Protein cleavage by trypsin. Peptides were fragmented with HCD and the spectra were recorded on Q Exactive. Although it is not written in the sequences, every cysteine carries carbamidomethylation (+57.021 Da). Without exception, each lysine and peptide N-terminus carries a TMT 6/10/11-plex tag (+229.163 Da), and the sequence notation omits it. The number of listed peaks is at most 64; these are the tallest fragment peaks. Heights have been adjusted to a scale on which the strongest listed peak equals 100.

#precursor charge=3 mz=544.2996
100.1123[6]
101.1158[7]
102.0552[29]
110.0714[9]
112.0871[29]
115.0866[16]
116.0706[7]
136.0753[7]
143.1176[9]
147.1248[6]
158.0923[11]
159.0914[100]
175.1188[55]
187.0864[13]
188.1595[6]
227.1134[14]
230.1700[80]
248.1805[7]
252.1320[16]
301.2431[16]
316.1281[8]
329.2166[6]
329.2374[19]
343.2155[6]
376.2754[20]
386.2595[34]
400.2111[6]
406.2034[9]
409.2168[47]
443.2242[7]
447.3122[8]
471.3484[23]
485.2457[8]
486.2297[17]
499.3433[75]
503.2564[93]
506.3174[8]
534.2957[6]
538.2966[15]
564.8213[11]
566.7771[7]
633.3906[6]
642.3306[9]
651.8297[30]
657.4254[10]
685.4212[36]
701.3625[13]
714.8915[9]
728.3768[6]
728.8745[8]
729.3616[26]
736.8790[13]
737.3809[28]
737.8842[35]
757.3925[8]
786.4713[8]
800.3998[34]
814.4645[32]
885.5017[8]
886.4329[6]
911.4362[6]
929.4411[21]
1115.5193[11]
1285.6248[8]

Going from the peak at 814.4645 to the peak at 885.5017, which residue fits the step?
Taking the difference yields 71.0372, in agreement with alanine (A), residue mass 71.0371.

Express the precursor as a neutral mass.
1629.877 Da, the result of (m/z minus 1.00728) times 3.

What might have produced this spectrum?
VGLWEASRPGSSR
Est. probability: 0.99

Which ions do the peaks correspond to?
mz,ion
175.1188,y_1 +R
406.2034,y_4 +GSS
503.2564,y_5 +P
252.1320,y_5++
409.2168,y_8++ +ASR
566.7771,y_10++ +WE
651.8297,y_12++ +GL
329.2374,b_1 +V
386.2595,b_2 +G
499.3433,b_3 +L
685.4212,b_4 +W
814.4645,b_5 +E
885.5017,b_6 +A
564.8213,b_8++ +SR
158.0923,y_1-NH3
485.2457,y_5-H2O
486.2297,y_5-NH3
642.3306,y_6-NH3
728.3768,y_7-H2O
729.3616,y_7-NH3
800.3998,y_8-NH3
400.2111,y_8-H2O++
929.4411,y_9-NH3
1115.5193,y_10-NH3
1285.6248,y_12-NH3
301.2431,a_1
471.3484,a_3
657.4254,a_4
786.4713,a_5
538.2966,precursor-H2O+++
316.1281,WE internal
102.0552,imm E
112.0871,imm R-NH3
159.0914,imm W
230.1700,whole tag

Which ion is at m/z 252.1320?
The peak at m/z 252.1320 is the ion y_5++, which here means the last 5 residues (PGSSR), charge 2+.

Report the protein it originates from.
Protein Shroom2 (Shroom2, A2ALU4), residues 244 to 256.